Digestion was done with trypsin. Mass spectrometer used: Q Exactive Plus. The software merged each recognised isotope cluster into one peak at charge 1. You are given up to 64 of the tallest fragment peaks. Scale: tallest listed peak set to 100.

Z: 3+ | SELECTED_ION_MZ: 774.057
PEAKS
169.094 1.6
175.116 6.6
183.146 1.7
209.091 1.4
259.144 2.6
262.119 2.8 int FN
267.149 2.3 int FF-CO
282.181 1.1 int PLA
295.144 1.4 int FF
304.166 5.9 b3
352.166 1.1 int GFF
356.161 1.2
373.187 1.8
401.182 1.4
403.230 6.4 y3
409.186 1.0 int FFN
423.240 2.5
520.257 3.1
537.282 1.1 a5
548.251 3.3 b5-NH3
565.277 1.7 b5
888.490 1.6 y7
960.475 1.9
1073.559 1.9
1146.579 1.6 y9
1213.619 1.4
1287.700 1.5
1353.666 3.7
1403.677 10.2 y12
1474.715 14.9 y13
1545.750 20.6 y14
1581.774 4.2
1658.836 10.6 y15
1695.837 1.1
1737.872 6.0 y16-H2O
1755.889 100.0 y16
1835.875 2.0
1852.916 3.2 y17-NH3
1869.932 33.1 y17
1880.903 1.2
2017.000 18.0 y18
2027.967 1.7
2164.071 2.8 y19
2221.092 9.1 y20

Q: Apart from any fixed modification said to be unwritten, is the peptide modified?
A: No, nothing to report.

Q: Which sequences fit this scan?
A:
- VGFFNPLAAGAEEETRLDLDR | near certain